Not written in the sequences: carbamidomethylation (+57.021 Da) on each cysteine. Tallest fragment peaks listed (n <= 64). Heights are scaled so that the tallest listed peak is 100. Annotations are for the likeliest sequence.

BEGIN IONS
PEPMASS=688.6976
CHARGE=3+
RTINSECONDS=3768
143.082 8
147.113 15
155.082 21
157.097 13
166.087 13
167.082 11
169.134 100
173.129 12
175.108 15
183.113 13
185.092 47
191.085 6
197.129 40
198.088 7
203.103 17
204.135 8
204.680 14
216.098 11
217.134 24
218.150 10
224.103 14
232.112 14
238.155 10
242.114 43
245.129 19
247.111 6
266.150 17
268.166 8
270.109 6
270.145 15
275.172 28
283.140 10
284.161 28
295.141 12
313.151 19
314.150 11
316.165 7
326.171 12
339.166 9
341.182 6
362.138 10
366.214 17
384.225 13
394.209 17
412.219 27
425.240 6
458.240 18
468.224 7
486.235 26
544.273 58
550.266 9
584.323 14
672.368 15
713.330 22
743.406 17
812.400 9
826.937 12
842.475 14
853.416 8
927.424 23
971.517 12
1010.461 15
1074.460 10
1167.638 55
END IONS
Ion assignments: [(147.113, "y1 +K"), (204.135, "y2 +G"), (275.172, "y3 +A"), (544.273, "y6 +PGD"), (672.368, "y7 +K"), (743.406, "y8 +A"), (842.475, "y9 +V"), (971.517, "y10 +E"), (1167.638, "y12 +PV"), (584.323, "y12++"), (826.937, "y17++"), (216.098, "b3 +AGS"), (313.151, "b4 +P"), (412.219, "b5 +V"), (198.088, "b3-H2O"), (295.141, "b4-H2O"), (394.209, "b5-H2O"), (384.225, "a5"), (224.103, "int GSP-H2O"), (242.114, "int GSP"), (266.150, "int SPV-H2O"), (270.109, "int PGD"), (284.161, "int SPV"), (326.171, "int PVE"), (339.166, "int PGSP"), (341.182, "int GSPV"), (425.240, "int PVEV"), (486.235, "int PGSPF")]
Best hit: AGSPVPGSPFPVEVAKPGDAGK
Est. probability: 99%
Modified residues: none; Formula: C93H146N24O29; Calculated monoisotopic mass: 2063.0688 Da; Error: +1.1 ppm; Backbone bonds with an ion: 12 of 21; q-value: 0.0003; Neutral mass: 2063.071 Da; Cleavage: one end was not made by the enzyme

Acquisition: The proteins were cleaved with trypsin. Instrument: Q Exactive.